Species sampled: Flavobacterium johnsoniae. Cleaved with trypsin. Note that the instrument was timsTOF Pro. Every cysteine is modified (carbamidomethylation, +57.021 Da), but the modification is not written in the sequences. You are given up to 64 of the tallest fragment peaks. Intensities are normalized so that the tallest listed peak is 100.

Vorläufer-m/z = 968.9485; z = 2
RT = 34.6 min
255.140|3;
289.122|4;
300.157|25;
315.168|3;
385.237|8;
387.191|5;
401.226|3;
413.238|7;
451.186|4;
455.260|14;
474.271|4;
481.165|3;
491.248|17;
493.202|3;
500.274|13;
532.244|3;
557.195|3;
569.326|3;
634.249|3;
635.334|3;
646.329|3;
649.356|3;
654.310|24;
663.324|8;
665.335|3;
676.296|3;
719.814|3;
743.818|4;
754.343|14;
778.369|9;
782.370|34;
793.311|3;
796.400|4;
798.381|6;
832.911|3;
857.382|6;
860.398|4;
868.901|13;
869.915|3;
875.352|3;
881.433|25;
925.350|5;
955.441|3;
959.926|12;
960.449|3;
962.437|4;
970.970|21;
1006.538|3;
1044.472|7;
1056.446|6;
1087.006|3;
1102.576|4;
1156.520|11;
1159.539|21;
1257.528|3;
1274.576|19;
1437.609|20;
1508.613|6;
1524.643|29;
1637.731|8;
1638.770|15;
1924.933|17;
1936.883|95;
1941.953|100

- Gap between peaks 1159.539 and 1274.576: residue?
  Between the peaks lies a gap of 115.037, matching aspartate (D), for which the residue mass is 115.027.

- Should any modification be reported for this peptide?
  No, nothing to report.

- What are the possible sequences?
    AEVISYDDYVQYGSEAK (0.99)

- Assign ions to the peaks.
  m/z 300.157: b(3)
m/z 413.238: b(4)
m/z 491.248: y(5)
m/z 500.274: b(5)
m/z 654.310: y(6)
m/z 663.324: b(6)
m/z 778.369: b(7)
m/z 782.370: y(7)
m/z 860.398: y(15)-17(2+)
m/z 868.901: y(15)(2+)
m/z 881.433: y(8)
m/z 959.926: parent-18(2+)
m/z 960.449: parent-17(2+)
m/z 1056.446: b(9)
m/z 1159.539: y(10)
m/z 1257.528: y(11)-17
m/z 1274.576: y(11)
m/z 1437.609: y(12)
m/z 1524.643: y(13)
m/z 1637.731: y(14)
m/z 1936.883: parent

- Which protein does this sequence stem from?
  Ribosome-binding ATPase YchF (ychF, A5FH20), residues 320 to 336.

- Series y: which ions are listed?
  y5, y6, y7, y8, y10, y11, y12, y13, y14 and y15.